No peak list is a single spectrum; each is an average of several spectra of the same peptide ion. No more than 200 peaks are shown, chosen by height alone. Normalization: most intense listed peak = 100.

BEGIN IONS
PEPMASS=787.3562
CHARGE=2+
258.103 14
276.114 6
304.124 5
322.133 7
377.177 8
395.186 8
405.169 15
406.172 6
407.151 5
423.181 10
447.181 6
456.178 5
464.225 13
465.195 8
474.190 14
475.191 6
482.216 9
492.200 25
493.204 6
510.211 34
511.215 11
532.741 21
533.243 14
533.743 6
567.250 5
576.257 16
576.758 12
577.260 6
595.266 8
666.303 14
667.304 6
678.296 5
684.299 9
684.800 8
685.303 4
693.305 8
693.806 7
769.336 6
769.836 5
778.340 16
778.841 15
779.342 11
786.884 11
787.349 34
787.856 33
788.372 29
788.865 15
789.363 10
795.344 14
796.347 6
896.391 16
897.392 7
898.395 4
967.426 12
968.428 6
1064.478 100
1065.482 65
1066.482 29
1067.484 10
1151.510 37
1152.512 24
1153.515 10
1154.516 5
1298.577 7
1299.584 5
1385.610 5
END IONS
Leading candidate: STSFSPATEAMSETK [firm]
Mods: none
Calculated monoisotopic mass: 1572.6978 Da
Matched intensity: 86%
Explained peaks: 464.225 (y4) | 595.266 (y5) | 666.303 (y6) | 795.344 (y7) | 896.391 (y8) | 967.426 (y9) | 1064.478 (y10) | 532.741 (y10^2+) | 1151.510 (y11) | 576.257 (y11^2+) | 1298.577 (y12) | 1385.610 (y13) | 693.305 (y13^2+) | 276.114 (b3) | 423.181 (b4) | 510.211 (b5) | 678.296 (b7) | 567.250 (y11-18^2+) | 684.299 (y13-18^2+) | 258.103 (b3-18) | 405.169 (b4-18) | 492.200 (b5-18) | 395.186 (a4) | 482.216 (a5) | 778.340 (prec-18^2+) | 787.349 (prec^2+) | 304.124 (internal SFS-18) | 322.133 (internal SFS) | 406.172 (b4-18 M+1) | 493.204 (b5-18 M+1) | 511.215 (b5 M+1) | 533.243 (y10^2+ M+1) | 533.743 (y10^2+ M+2) | 576.758 (y11^2+ M+1) | 577.260 (y11^2+ M+2) | 667.304 (y6 M+1) | 684.800 (y13-18^2+ M+1) | 685.303 (y13-18^2+ M+2) | 693.806 (y13^2+ M+1) | 778.841 (prec-18^2+ M+1) | 779.342 (prec-18^2+ M+2) | 787.856 (prec^2+ M+1) | 796.347 (y7 M+1) | 897.392 (y8 M+1) | 898.395 (y8 M+2) | 968.428 (y9 M+1) | 1065.482 (y10 M+1) | 1066.482 (y10 M+2) | 1067.484 (y10 M+3) | 1152.512 (y11 M+1) | 1153.515 (y11 M+2) | 1154.516 (y11 M+3) | 1299.584 (y12 M+1)

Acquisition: Sample from Zea mays. The data were collected using CID fragmentation.